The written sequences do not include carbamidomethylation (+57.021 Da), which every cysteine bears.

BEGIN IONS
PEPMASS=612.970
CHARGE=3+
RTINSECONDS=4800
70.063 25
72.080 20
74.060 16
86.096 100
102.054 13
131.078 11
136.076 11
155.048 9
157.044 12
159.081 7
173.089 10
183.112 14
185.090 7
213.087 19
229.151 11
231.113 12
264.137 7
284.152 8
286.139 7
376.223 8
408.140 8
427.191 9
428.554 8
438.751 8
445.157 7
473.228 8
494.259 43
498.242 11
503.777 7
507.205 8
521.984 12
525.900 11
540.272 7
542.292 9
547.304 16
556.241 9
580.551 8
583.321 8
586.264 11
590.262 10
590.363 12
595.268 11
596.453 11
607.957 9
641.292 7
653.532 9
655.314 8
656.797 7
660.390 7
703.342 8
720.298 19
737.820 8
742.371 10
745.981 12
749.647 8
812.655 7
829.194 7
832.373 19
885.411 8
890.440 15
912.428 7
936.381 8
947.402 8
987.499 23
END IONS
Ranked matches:
  EVDYETLPDDIVEATK (90%)
Mods: none | Formula: C80H125N17O32 | Calculated mass: 1835.8677 Da | Cleavages seen: 6 of 15 | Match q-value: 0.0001 | Protein: 2-methylcitrate dehydratase (prpD, I3R9U2) | Position in protein: 13-28 | Species: Haloferax mediterranei | Order taken from the database: E1-Y4, E5-L7, V12-T15
Peak labels:
- 70.063: imm. P
- 72.080: imm. V
- 74.060: y1^2
- 86.096: imm. L/I
- 102.054: a1
- 136.076: imm. Y
- 185.090: int(PD-CO)
- 213.087: int(PD)
- 408.140: int(DYE)
- 494.259: y9^2
- 507.205: b4
- 542.292: y10-NH3^2
- 547.304: y5
- 660.390: y6
- 832.373: b7-H2O
- 890.440: y8
- 987.499: y9

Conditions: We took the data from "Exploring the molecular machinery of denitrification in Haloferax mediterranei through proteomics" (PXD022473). The origin of the sample is Haloferax mediterranei ATCC 33500. Sample details: strain: R-4 (ATCC 33500); material: membrane fraction (detergent micelles); genotype: wild type; treatment: anaerobic with 50 mM nitrate (denitrifying); time: 6 days anaerobic incubation; medium: 20% salt water with 0.5% yeast extract; extract: Triton X-100 solubilised membrane proteins; method: reversed-phase peptide LC, positive ESI QTOF, Auto MS/MS. The proteins had been digested by trypsin. Note that fragmentation was by CID.